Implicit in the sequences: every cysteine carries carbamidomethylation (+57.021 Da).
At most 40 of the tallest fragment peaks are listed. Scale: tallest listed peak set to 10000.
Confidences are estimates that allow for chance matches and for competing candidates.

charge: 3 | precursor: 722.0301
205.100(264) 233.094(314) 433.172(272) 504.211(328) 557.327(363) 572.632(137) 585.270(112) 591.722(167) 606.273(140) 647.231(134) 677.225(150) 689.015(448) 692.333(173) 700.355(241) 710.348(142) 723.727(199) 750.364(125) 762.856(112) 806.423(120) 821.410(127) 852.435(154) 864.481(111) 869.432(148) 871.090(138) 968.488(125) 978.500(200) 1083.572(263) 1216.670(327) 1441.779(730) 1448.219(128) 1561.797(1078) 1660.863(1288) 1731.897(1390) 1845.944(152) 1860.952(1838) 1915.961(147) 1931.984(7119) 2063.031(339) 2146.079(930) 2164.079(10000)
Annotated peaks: y7 at 869.432, y8 at 1083.572, y12 at 1561.797, y13 at 1660.863, y14 at 1731.897, y15 at 1860.952, y16 at 1931.984, y17 at 2063.031, b2 at 233.094, b4 at 433.172, b5 at 504.211, b6-H2O at 585.270, a2 at 205.100, precursor at 2164.079
Assignment: TMAEAVQNHVK(+86.04)SLNWGHR - 40%
Observed mass: 2163.068 Da

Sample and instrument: Biological source: Mus musculus. Sample details: material: kidney. Protease used: trypsin. MS/MS acquired on timsTOF Pro. Where isotope peaks gave a fragment's charge, it was converted to its singly charged m/z.